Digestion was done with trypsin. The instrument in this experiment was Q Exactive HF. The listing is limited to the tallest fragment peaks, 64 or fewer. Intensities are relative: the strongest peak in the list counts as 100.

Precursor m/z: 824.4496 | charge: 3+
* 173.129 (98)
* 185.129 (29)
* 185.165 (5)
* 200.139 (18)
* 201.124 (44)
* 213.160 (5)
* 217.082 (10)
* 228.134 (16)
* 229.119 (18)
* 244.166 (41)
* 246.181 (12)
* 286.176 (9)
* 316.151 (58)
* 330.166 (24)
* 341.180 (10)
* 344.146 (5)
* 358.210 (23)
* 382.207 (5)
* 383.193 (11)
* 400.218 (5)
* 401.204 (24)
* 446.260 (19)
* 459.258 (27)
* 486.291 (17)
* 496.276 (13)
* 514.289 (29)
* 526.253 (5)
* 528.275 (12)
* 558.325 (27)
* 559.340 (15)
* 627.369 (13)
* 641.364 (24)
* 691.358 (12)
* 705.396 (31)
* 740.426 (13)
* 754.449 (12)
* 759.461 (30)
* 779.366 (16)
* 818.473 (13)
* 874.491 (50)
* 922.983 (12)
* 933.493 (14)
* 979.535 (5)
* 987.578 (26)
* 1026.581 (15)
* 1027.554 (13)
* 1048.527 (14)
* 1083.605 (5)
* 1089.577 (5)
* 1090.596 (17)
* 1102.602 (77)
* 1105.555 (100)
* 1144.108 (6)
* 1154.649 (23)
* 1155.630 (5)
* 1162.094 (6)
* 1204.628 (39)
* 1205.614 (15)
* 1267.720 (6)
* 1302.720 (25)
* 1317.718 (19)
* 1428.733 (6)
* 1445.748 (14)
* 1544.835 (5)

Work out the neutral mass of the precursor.
Computed: 2470.327 Da. Method: (m/z − 1.00728) × 3.

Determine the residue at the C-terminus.
Lysine, i.e. K.

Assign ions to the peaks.
173.13 = internal VT-CO | 185.13 = b2 | 185.17 = internal LV-CO | 200.14 = internal VQ-CO | 201.12 = internal VT | 213.16 = internal LV | 217.08 = internal TD | 228.13 = internal VQ | 229.12 = internal DL | 244.17 = y2 | 286.18 = b3 | 330.17 = internal LTD | 341.18 = y3-NH3 | 344.15 = internal DDL | 358.21 = y3 | 383.19 = b4-H2O | 400.22 = internal GDKV | 401.20 = b4 | 459.26 = y4 | 486.29 = a5 | 496.28 = b5-H2O | 514.29 = b5 | 558.33 = y5 | 627.37 = b6 | 705.40 = y6 | 818.47 = y7 | 922.98 = y17(2+) | 933.49 = y8 | 979.54 = y18(2+) | 1026.58 = b10 | 1027.55 = y19-NH3(2+) | 1048.53 = y9 | 1105.56 = y10 | 1144.11 = y21(2+) | 1154.65 = b11 | 1204.63 = y11 | 1267.72 = b12 | 1317.72 = y12 | 1428.73 = y13-NH3 | 1445.75 = y13 | 1544.84 = y14

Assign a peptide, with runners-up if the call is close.
ALTDLIGDKVQLVGDDLFVTNPK
Reliability: 99%

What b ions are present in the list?
b2, b3, b4, b5, b6, b10, b11 and b12.

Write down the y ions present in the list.
y2, y3, y4, y5, y6, y7, y8, y9, y10, y11, y12, y13, y14, y17, y18 and y21.

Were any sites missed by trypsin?
1, C-terminal to K9.